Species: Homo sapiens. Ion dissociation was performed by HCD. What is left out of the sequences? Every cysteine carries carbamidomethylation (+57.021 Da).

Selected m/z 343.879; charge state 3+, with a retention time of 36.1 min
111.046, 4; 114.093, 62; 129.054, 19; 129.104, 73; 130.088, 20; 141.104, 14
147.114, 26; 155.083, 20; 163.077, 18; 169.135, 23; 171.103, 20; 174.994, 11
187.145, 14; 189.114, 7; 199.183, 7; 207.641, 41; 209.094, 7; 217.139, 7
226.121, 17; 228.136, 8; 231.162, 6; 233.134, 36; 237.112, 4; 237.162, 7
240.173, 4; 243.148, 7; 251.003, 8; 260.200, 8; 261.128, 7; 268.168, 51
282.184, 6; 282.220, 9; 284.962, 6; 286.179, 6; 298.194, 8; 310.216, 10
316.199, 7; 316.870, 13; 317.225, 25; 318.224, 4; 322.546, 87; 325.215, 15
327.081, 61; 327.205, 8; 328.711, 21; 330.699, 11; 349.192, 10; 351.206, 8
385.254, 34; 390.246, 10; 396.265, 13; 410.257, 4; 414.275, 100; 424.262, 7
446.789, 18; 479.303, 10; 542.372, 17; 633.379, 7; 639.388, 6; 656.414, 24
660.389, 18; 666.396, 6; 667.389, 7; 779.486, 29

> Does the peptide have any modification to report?
Yes, as follows: oxidation on M1.

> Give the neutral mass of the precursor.
Using (m/z − 1.00728) × 3, the mass is 1028.615 Da.

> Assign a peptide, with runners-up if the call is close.
M[Oxidation]ILNKPGLK
Estimated confidence: 0.99

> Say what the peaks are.
y(1)	147.114
y(2)	260.200
y(3)	317.225
y(4)	414.275
y(4)++	207.641
y(5)	542.372
y(6)	656.414
y(6)++	328.711
y(7)++	385.254
b(2)	261.128
y(1)-H2O	129.104
y(1)-NH3	130.088
y(4)-H2O	396.265
y(6)-NH3	639.388
b(3)-CH4SO	310.216
b(4)-CH4SO	424.262
a(2)	233.134
precursor-CH4SO+++	322.546
int(PGL)	268.168

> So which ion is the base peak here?
Assignment for m/z 414.275: y(4), i.e. the last 4 residues (PGLK), charge 1+.

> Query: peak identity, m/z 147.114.
Ion y(1) is the peak at m/z 147.114: the last residue (K), charge 1+.

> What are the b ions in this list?
b2.